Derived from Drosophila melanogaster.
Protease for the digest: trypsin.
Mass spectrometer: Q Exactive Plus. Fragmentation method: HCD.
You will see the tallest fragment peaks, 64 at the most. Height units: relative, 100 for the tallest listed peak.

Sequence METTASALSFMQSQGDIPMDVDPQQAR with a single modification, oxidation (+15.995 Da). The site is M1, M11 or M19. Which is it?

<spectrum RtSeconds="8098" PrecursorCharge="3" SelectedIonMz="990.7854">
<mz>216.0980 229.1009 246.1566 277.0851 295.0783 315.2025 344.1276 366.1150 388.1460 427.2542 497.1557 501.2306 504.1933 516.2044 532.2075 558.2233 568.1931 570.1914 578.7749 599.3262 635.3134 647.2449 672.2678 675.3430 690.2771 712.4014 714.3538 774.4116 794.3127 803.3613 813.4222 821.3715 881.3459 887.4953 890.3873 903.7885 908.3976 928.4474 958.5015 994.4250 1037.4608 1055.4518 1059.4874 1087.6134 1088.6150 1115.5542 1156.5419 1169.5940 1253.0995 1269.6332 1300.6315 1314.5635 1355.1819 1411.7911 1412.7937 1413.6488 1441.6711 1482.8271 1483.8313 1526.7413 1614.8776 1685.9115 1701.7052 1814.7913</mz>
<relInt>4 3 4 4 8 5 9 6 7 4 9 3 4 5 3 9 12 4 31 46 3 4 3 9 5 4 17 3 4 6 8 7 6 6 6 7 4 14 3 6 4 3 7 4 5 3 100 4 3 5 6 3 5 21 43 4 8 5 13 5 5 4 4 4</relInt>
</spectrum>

The modification must be on M1, not on M11, to fit b2 at 277.0851, b8 at 821.3715 and b9 at 908.3976. The evidence from y10++ at 578.7749, y10 at 1156.5419 and y13 at 1441.6711 fits M1 and not M19. The location is M1: M[+15.9949]ETTASALSFMQSQGDIPMDVDPQQAR.

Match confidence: 99%
Ion assignments: internal QS = 216.0980; internal PM = 229.1009; y2 = 246.1566; b2 = 277.0851; internal PMD = 344.1276; internal SQGD = 388.1460; b5-H2O = 532.2075; internal PMDVD = 558.2233; y10++ = 578.7749; y5 = 599.3262; y11++ = 635.3134; b7-H2O = 690.2771; y6 = 714.3538; b8-H2O = 803.3613; y7 = 813.4222; b8 = 821.3715; b9-H2O = 890.3873; b9 = 908.3976; y8 = 928.4474; b10-H2O = 1037.4608; y9 = 1059.4874; y10 = 1156.5419; y11 = 1269.6332; b12 = 1314.5635; y13 = 1441.6711; b16 = 1701.7052; b17 = 1814.7913